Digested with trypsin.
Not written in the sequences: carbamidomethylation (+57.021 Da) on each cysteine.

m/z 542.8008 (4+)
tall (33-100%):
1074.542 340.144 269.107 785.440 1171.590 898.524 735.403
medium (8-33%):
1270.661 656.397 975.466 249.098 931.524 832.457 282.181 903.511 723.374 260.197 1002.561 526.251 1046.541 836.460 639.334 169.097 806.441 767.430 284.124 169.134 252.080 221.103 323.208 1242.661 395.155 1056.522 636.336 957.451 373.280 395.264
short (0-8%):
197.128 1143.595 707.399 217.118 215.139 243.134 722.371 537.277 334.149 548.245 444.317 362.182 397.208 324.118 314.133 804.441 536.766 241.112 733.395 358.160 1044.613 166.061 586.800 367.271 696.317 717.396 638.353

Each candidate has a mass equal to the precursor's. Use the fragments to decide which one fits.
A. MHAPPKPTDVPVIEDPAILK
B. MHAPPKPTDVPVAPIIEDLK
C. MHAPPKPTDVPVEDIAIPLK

A = MHAPPKPTDVPVIEDPAILK.

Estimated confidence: near certain, 99%
Labelled peaks: 169.097 [internal AP] | 169.134 [internal VP-CO] | 197.128 [internal VP] | 215.139 [internal IE-CO] | 241.112 [a2] | 243.134 [internal IE] | 260.197 [y2] | 269.107 [b2] | 282.181 [internal PAI] | 284.124 [internal DPA] | 314.133 [internal PTD] | 323.208 [internal PPK] | 340.144 [b3] | 358.160 [internal IED] | 373.280 [y3] | 395.264 [internal PAIL] | 397.208 [internal DPAI] | 444.317 [y4] | 636.336 [internal PPKPTD] | 638.353 [internal PKPTDV] | 656.397 [y6] | 767.430 [y7-H2O] | 785.440 [y7] | 898.524 [y8] | 957.451 [b9-H2O] | 975.466 [b9] | 1046.541 [a10] | 1056.522 [b10-H2O] | 1074.542 [b10] | 1143.595 [a11] | 1171.590 [b11] | 1242.661 [a12] | 1270.661 [b12]